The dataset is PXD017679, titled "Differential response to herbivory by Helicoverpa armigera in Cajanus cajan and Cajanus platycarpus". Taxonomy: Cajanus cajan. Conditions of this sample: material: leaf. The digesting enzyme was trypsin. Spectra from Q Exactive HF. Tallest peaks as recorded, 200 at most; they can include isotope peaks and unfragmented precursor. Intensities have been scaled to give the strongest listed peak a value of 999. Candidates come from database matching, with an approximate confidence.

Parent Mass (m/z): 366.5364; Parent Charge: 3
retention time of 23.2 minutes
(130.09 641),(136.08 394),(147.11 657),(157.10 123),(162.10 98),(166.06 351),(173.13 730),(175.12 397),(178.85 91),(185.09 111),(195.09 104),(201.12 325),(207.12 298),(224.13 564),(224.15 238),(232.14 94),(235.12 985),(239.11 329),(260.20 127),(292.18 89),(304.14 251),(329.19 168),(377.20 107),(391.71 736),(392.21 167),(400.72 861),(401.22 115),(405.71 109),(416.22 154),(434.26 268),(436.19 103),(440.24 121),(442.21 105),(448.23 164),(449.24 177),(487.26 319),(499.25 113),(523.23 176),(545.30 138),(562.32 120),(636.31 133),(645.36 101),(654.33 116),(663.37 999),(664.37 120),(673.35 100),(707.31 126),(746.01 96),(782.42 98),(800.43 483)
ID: LSPHTQSSLK
Certainty: 99%
Other possibilities: nothing close
Molecular formula: C47H80N14O16 | Error: -0.3 ppm | From protein: Importin-5 (KK1_024015, A0A151TKV1) | Location: 93-102 | Species: Cajanus cajan | Measured neutral mass: 1096.587 Da | Stretches of unproven order: L1-S2
Ion assignments: 663.37 = y(6); 235.12 = internal-PH; 400.72 = y(7)²⁺; 391.71 = y(7)-H2O²⁺; 173.13 = a(2); 147.11 = y(1); 130.09 = y(1)-NH3; 800.43 = y(7); 239.11 = internal-HT; 201.12 = b(2); 207.12 = internal-PH-CO; 434.26 = y(4); 449.24 = y(8)²⁺; 392.21 = y(7)-H2O²⁺ isotope; 545.30 = y(5)-NH3; 260.20 = y(2); 157.10 = internal-SP-CO; 440.24 = y(8)-H2O²⁺; 664.37 = y(6) isotope; 562.32 = y(5); 401.22 = y(7)²⁺ isotope; 185.09 = internal-SP; 645.36 = y(6)-H2O; 782.42 = y(7)-H2O